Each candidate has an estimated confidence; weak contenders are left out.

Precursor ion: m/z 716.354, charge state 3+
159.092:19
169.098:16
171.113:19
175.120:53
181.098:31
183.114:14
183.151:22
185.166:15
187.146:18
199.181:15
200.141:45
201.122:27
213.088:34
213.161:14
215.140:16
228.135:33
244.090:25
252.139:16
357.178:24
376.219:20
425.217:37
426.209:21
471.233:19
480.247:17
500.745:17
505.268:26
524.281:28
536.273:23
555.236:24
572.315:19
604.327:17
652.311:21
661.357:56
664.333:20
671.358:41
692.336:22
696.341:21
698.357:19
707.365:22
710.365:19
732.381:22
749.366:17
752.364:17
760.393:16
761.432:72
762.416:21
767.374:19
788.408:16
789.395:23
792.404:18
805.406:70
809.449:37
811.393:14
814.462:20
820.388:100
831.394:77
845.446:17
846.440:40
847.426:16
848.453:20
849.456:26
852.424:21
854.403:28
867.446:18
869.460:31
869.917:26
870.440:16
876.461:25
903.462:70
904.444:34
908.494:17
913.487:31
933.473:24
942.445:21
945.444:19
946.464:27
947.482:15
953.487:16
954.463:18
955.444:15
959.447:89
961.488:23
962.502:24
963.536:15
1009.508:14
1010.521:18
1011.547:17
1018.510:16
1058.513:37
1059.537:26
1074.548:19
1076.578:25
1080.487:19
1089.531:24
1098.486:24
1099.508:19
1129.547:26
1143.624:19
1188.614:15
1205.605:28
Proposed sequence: APGAEEPPAPTAVQC[Carbamidomethyl]FVYSR
Reliability: 99%
Mods: carbamidomethylation on C15 | Molecular formula: C95H143N25O30S | Cleavages seen: 12 of 19 | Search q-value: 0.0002 | Measured neutral mass: 2146.040 Da | Residues whose order the peaks leave open: A1-P2, G3-E5, P7-A9, P10-T11, Y18-S19
Fragment assignments: {"b9": 820.39, "y7": 959.45, "y6": 831.39, "y1": 175.12, "y5": 671.36, "y3": 425.22, "y8": 1058.51, "y4": 524.28, "y9": 1129.55, "b6": 555.24, "b12": 1089.53, "b5": 426.21, "y15-H2O 2+": 852.42, "y11 2+": 664.33, "b2": 169.10, "b13": 1188.61}

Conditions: Organism(s): Homo sapiens. Proteolytic enzyme: trypsin. Instrument: Q Exactive HF; fragmentation: HCD.